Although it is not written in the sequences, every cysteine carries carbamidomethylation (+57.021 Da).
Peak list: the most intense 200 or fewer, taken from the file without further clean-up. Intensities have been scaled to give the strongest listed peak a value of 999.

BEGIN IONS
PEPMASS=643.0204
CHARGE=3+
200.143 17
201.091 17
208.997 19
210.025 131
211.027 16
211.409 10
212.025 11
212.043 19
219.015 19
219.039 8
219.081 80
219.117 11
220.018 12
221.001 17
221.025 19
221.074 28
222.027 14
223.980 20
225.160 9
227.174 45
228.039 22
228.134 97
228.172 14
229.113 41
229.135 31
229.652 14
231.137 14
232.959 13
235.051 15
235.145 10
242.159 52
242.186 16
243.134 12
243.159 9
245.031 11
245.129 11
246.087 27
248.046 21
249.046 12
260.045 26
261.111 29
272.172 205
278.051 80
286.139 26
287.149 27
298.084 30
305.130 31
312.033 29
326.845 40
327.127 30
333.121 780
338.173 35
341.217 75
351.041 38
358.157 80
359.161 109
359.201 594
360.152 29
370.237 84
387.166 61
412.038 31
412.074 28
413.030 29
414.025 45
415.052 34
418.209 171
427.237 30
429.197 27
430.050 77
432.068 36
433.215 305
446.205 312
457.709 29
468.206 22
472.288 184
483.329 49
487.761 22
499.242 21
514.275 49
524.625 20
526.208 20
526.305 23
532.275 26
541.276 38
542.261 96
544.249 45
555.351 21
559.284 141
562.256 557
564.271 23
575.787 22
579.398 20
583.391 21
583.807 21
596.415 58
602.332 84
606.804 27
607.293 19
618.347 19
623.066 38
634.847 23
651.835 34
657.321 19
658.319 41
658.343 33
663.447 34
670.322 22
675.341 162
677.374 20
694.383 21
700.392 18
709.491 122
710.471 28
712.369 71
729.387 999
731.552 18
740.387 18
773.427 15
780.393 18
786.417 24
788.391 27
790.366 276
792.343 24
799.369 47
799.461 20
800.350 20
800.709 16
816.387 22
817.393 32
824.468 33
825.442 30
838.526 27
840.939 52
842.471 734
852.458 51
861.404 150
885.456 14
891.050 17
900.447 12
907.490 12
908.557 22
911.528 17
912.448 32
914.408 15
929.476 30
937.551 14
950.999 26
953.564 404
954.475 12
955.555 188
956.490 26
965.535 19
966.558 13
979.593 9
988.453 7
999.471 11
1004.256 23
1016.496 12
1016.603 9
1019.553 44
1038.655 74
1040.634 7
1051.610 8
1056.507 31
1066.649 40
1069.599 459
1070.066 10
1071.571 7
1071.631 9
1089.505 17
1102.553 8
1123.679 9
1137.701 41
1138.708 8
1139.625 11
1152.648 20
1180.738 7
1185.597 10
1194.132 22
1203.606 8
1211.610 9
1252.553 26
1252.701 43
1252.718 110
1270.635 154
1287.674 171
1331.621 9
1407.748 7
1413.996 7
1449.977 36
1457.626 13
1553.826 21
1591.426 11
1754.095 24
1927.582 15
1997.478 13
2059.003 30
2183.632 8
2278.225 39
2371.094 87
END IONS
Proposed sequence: LKQILLEDLADIEGNSR 0.99
Elemental formula: C83H143N23O29
Calculated monoisotopic mass: 1926.0422 Da
Share of listed intensity explained: 22%
Cleavages seen: 12 of 16
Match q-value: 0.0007
Protein match: MIOREX complex component 1 (MRX1, P40050)
Residues: 641-657
Peak identities: y5 (562.256) | b8 (953.564) | y4 (433.215) | y7 (790.366) | y6 (675.341) | y8 (861.404) | b6 (709.491) | b11 (1252.718) | y3-NH3 (359.161) | int LED (358.157) | a9 (1038.655) | b5 (596.415) | b4 (483.329) | y5-H2O (544.249) | y6-NH3 (658.319) | b9 (1066.649) | y6(2+) (338.173) | int EDLA (429.197) | b11-NH3(2+) (618.347) | y10 (1089.505) | b2 (242.186) | y16(2+) (907.490) | b2-NH3 (225.160)

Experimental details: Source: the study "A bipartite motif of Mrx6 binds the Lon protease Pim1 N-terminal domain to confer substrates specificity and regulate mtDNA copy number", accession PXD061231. Organism(s): Saccharomyces cerevisiae. Sample details: material: mitochondria. The sample was digested using trypsin. What were the spectra measured on? impact II. Fragment m/z values are singly charged equivalents where a charge could be assigned, and as recorded otherwise.